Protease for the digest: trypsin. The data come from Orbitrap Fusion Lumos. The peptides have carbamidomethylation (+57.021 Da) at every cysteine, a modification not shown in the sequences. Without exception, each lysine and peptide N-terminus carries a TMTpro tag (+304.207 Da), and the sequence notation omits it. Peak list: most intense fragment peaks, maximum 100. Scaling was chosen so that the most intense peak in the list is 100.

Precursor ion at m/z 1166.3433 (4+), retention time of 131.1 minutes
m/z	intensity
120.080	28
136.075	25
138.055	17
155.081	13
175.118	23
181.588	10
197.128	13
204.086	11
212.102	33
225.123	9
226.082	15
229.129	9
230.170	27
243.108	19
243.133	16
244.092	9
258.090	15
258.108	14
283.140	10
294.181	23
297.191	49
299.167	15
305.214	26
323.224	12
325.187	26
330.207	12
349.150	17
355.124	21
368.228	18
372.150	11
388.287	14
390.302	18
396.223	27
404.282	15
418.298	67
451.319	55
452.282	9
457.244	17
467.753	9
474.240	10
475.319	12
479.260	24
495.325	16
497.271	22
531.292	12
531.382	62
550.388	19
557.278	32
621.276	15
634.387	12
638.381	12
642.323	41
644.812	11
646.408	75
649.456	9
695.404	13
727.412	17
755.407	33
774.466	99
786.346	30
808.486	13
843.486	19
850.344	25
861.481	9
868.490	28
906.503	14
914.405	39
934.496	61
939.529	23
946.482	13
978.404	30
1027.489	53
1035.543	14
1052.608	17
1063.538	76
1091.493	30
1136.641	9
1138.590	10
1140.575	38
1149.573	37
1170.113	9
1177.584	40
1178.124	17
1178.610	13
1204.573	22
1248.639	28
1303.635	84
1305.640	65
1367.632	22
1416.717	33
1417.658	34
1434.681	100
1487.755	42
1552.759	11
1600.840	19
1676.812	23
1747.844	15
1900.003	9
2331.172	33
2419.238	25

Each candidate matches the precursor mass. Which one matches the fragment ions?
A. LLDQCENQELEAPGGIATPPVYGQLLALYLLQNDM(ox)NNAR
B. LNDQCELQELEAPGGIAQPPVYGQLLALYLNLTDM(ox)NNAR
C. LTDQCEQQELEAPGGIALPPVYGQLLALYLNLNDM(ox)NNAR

Which one? A, LLDQCENQELEAPGGIATPPVYGQLLALYLLQNDM(ox)NNAR.

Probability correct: 99%
Matched peaks: y1 = 175.118; y4 = 474.240; y5 = 621.276; y7 = 850.344; y8 = 978.404; y9 = 1091.493; y10 = 1204.573; y11 = 1367.632; y21 = 2419.238; b1 = 418.298; b2 = 531.382; b3 = 646.408; b4 = 774.466; b5 = 934.496; b6 = 1063.538; b7 = 1177.584; b8 = 1305.640; b9 = 1434.681; b11 = 1676.812; b12 = 1747.844; y2-17 = 229.129; y5-64 = 557.278; y7-64 = 786.346; y8-64 = 914.405; y9-64 = 1027.489; y10-64 = 1140.575; y11-64 = 1303.635; y12-64 = 1416.717; y13-64 = 1487.755; y14-64 = 1600.840; b9-17 = 1417.658; a1 = 390.302; a5 = 906.503; a6 = 1035.543; PGG internal = 212.102; APGG internal = 283.140; PPV internal = 294.181; PGGI internal = 325.187; YGQ internal = 349.150; ENQ internal = 372.150; PGGIA internal = 396.223; PPVY internal = 457.244; PGGIAT internal = 497.271; PPVYGQ internal = 642.323; Y immonium = 136.075; whole tag = 305.214